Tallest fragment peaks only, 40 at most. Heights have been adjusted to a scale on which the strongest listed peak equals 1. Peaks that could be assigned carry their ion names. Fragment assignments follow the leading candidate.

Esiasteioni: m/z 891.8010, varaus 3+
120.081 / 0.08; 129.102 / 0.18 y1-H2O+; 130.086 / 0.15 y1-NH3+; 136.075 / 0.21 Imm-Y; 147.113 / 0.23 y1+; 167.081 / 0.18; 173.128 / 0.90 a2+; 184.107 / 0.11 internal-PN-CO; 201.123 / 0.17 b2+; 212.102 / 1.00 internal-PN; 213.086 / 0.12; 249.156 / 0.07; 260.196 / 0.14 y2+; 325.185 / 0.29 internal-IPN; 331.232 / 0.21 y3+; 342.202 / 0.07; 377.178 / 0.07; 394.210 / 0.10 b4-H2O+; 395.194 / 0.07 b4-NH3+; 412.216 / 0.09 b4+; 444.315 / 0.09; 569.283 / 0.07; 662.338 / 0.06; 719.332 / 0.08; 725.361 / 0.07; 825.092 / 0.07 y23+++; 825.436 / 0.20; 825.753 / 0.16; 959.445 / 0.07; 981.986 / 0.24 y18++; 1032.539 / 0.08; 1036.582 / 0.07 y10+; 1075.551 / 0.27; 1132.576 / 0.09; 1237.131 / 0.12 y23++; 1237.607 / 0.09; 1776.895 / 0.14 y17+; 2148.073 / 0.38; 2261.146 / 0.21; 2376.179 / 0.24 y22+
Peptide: SIPNLSVWRPADGN[Deamidated]ETSAAYLVALK
Match confidence: favoured, 80%
Alternatives: something unlisted (outside chance, 20%)

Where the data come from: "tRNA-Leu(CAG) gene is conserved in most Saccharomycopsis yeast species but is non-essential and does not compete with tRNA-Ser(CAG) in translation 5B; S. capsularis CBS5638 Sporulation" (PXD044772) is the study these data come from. The analysed material came from Saccharomycopsis capsularis. Cells from sporulation plates (YM agar, 25°C, 24 days) lysed and digested with LysC/trypsin using the Preomics iST kit, with or without iST column fractionation; C18 nanoLC (60 or 180 min) on Q Exactive, data-dependent top-12 HCD. Proteins were subjected to digestion with trypsin. The instrument used was Q Exactive. The software merged each recognised isotope cluster into one peak at charge 1.